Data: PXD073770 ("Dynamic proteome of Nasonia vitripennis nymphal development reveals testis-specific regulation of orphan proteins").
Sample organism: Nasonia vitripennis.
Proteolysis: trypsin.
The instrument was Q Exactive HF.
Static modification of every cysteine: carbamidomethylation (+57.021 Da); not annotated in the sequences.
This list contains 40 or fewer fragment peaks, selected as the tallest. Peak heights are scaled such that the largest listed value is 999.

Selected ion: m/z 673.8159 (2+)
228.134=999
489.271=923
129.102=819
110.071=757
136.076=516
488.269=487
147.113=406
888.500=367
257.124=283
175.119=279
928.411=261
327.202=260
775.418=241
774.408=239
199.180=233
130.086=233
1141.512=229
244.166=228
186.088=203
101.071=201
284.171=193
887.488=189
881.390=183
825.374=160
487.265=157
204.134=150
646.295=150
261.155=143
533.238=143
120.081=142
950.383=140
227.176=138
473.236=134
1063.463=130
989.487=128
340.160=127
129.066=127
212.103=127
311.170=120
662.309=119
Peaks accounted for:
110.071 H immonium
120.081 F immonium
129.102 y1-H2O
130.086 y1-NH3
136.076 Y immonium
147.113 y1
284.171 y2
950.383 b8
1063.463 b9
Possible peptides: {"GGDYCHFILHK": "90%"}
Modified residues: only the fixed ones | Chemical formula: C61H87N17O16S | Precursor mass error: -4.8 ppm | Explained intensity: 30% | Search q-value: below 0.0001 | Source protein: Pseudouridylate synthase 7 homolog (A0A7M7G4L4) | Precursor neutral mass: 1345.617 Da